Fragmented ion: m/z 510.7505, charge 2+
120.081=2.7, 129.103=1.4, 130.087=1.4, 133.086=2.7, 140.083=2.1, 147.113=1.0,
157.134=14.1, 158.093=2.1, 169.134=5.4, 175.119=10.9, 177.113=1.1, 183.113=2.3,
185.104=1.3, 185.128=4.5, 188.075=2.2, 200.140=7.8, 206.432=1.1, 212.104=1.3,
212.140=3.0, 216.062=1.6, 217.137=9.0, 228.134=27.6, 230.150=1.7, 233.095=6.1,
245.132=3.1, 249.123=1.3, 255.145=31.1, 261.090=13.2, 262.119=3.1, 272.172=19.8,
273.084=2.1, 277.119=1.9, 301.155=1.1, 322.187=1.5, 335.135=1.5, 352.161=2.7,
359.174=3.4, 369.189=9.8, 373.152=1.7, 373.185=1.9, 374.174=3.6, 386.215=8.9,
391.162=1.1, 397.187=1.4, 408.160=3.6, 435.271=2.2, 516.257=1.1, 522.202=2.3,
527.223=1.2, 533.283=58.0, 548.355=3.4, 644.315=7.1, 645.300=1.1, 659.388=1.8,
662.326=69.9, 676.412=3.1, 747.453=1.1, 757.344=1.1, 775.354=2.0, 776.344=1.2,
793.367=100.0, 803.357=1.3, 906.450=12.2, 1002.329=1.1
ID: (carb)-AIMEFNPR (prob. 99%)
Modifications: carbamylation on the N-terminus; Calculated mass: 1019.4859 Da; Share of listed intensity explained: 85%; Protein: Integrin alpha-M (ITGAM, P11215); Observed mass: 1019.486 Da
Labelled peaks: 120.081 immonium F; 158.093 y1-NH3; 175.119 y1; 200.140 a2; 212.104 NP internal; 217.137 IM-CO internal; 228.134 b2; 233.095 ME-CO internal; 245.132 IM internal; 249.123 EF-CO internal; 255.145 y2-NH3; 261.090 ME internal; 262.119 FN internal; 272.172 y2; 277.119 EF internal; 359.174 b3; 369.189 y3-NH3; 373.152 EFN-H2O internal; 374.174 IME internal; 386.215 y3; 391.162 EFN internal; 397.187 y6²⁺; 408.160 MEF internal; 516.257 y4-NH3; 522.202 MEFN internal; 533.283 y4; 644.315 y5-H2O; 645.300 y5-NH3; 662.326 y5; 775.354 y6-H2O; 776.344 y6-NH3; 793.367 y6; 906.450 y7

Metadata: Sample from Homo sapiens. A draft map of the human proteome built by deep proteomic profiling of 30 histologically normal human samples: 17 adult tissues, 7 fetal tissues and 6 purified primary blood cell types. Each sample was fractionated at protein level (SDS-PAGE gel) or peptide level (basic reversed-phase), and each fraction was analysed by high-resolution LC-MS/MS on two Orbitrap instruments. Sample details: clinical group: histologically normal; time: adult; material: monocytes; extract: basic reversed-phase peptide fractionation; method: basic reversed-phase fractionation, LTQ Orbitrap Elite; fraction: 11. Protease used: trypsin. Fragmented using HCD.